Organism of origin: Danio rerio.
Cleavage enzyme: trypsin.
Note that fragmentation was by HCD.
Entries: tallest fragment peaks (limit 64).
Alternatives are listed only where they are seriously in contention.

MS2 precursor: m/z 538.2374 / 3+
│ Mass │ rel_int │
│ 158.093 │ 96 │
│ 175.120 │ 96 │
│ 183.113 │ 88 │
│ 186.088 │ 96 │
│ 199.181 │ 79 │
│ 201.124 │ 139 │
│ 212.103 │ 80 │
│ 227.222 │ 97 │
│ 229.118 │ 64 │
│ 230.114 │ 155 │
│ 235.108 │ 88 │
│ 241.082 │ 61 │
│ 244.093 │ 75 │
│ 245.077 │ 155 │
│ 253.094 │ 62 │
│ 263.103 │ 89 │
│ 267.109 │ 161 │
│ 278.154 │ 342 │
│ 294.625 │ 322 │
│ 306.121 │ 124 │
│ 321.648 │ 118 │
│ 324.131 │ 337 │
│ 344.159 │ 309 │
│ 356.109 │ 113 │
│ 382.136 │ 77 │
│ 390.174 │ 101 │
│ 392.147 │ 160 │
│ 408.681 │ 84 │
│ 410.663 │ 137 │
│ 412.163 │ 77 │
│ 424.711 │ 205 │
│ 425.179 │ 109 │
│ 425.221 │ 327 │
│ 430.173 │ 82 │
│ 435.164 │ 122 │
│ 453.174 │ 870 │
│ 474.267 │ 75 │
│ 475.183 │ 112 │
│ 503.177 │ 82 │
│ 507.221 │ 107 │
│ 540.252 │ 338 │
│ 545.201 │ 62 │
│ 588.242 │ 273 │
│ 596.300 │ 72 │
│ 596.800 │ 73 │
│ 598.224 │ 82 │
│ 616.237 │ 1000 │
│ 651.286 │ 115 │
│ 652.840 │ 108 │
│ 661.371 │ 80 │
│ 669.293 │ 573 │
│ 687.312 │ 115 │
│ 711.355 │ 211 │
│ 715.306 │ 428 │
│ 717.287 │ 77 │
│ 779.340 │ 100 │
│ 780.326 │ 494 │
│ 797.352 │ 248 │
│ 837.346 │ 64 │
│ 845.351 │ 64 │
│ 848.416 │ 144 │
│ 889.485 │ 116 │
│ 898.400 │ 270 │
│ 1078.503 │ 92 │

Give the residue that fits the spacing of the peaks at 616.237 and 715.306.
The gap amounts to 99.069; the matching residue is valine (V) at residue mass 99.068.

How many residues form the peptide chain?
Its length is 13 residues.

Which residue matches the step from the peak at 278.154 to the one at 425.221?
Spacing 147.067 -> phenylalanine (F), residue mass 147.068.

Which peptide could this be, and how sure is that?
ADHEYVTQEDFMK (99%)

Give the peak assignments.
mz,ion
183.11,internal VT-H2O
201.12,internal VT
212.10,internal TQ-H2O
230.11,internal TQ
235.11,internal DF-CO
245.08,internal ED
253.09,internal DH
263.10,internal DF
267.11,internal HE
278.15,y2
306.12,b3-H2O
324.13,b3
382.14,internal DHE
390.17,y6-H2O 2+
392.15,internal EDF
408.68,b7 2+
412.16,internal HEY-H2O
425.18,a4
425.22,y3
430.17,internal HEY
435.16,b4-H2O
453.17,b4
540.25,y4
545.20,internal DHEY
588.24,a5
598.22,b5-H2O
616.24,b5
651.29,y5-H2O
669.29,y5
687.31,a6
715.31,b6
779.34,y6-H2O
780.33,y6-NH3
797.35,y6
898.40,y7